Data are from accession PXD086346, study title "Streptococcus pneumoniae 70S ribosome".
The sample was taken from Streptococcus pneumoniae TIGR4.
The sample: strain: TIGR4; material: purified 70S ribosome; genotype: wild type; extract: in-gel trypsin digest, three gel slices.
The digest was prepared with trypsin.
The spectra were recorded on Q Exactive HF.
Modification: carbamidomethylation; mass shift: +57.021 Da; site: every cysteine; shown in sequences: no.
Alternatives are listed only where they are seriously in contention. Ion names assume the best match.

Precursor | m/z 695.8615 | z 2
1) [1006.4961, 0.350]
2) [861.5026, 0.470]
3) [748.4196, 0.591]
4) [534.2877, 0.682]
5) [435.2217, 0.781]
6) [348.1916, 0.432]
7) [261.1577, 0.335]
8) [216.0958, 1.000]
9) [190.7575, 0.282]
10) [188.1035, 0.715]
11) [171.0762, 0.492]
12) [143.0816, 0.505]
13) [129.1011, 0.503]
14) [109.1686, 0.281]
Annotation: 261.1577 is y2 +NK | 348.1916 is y3 +S | 435.2217 is y4 +S | 534.2877 is y5 +V | 748.4196 is y7 +TI | 861.5026 is y8 +L | 216.0958 is b2 +NT | 129.1011 is y1-18 | 188.1035 is a2
Peptide call: NTGQELTIVSSNK
Certainty: 99%
Modifications: none
Explained intensity: 74%
Cleavages seen: 7 of 12
Protein: Conserved domain protein (SP_1363, A0A0H2UQG8)
Location: 263-275
Organism: Streptococcus pneumoniae
Measured neutral mass: 1389.708 Da
Stretches of unproven order: N1-T2, G3-E5, T7-I8, N12-K13